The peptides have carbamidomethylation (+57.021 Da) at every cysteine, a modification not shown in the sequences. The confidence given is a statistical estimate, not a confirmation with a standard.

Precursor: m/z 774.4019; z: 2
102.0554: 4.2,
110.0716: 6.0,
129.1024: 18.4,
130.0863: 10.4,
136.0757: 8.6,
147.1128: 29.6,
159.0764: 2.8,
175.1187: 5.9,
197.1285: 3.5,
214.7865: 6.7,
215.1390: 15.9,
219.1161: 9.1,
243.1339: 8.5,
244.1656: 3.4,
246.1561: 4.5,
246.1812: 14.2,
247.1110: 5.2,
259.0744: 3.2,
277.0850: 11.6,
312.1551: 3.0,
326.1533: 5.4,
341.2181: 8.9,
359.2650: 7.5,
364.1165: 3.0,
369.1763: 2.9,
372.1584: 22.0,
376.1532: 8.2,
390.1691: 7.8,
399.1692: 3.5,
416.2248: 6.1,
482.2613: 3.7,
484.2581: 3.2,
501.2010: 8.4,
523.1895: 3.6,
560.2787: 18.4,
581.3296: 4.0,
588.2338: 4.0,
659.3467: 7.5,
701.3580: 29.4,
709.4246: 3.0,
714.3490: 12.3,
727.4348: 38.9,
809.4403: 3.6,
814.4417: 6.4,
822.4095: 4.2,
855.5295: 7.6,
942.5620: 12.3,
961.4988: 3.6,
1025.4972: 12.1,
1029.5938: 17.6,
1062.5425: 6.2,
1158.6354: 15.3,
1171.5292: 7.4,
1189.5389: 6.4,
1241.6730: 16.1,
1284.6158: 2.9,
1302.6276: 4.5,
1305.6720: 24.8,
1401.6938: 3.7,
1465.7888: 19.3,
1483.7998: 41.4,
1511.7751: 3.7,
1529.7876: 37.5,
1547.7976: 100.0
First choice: EIM(+15.99)ESSKPAAELVK
Estimated confidence: very strong, 99%
PTMs: oxidation on M3
Elemental formula: C66H114N16O24S
Theoretical neutral mass: 1546.7913 Da
Mass error: -1.3 ppm
Cleavages seen: 9 of 13
Measured neutral mass: 1546.789 Da
Order not fixed by the main ion series: E1-I2, P8-E11
Ions assigned:
102.0554: 4.2 (a1),
110.0716: 6.0 (?),
129.1024: 18.4 (y1-H2O),
130.0863: 10.4 (y1-NH3),
136.0757: 8.6 (?),
147.1128: 29.6 (y1),
159.0764: 2.8 (?),
175.1187: 5.9 (?),
197.1285: 3.5 (?),
214.7865: 6.7 (?),
215.1390: 15.9 (a2),
219.1161: 9.1 (?),
243.1339: 8.5 (b2),
244.1656: 3.4 (?),
246.1561: 4.5 (?),
246.1812: 14.2 (y2),
247.1110: 5.2 (?),
259.0744: 3.2 (internal M(+15.99)E-H2O),
277.0850: 11.6 (internal M(+15.99)E),
312.1551: 3.0 (?),
326.1533: 5.4 (?),
341.2181: 8.9 (?),
359.2650: 7.5 (y3),
364.1165: 3.0 (internal M(+15.99)ES),
369.1763: 2.9 (internal PAAE),
372.1584: 22.0 (b3-H2O),
376.1532: 8.2 (?),
390.1691: 7.8 (b3),
399.1692: 3.5 (?),
416.2248: 6.1 (?),
482.2613: 3.7 (internal PAAEL),
484.2581: 3.2 (?),
501.2010: 8.4 (b4-H2O),
523.1895: 3.6 (?),
560.2787: 18.4 (?),
581.3296: 4.0 (internal PAAELV),
588.2338: 4.0 (b5-H2O),
659.3467: 7.5 (?),
701.3580: 29.4 (?),
709.4246: 3.0 (y7-H2O),
714.3490: 12.3 (?),
727.4348: 38.9 (y7),
809.4403: 3.6 (?),
814.4417: 6.4 (?),
822.4095: 4.2 (?),
855.5295: 7.6 (y8),
942.5620: 12.3 (y9),
961.4988: 3.6 (?),
1025.4972: 12.1 (?),
1029.5938: 17.6 (y10),
1062.5425: 6.2 (?),
1158.6354: 15.3 (y11),
1171.5292: 7.4 (b11-H2O),
1189.5389: 6.4 (b11),
1241.6730: 16.1 (y12-CH4SO),
1284.6158: 2.9 (b12-H2O),
1302.6276: 4.5 (b12),
1305.6720: 24.8 (y12),
1401.6938: 3.7 (b13),
1465.7888: 19.3 (?),
1483.7998: 41.4 (?),
1511.7751: 3.7 (?),
1529.7876: 37.5 (?),
1547.7976: 100.0 (p)

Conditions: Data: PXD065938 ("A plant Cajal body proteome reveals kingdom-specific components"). The analysed material came from Nicotiana benthamiana. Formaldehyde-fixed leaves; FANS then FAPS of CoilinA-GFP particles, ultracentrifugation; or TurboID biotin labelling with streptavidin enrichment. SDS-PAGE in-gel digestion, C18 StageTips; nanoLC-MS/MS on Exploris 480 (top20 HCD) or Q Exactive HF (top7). The digestion used trypsin. Note that fragments of known charge are reported as if singly charged.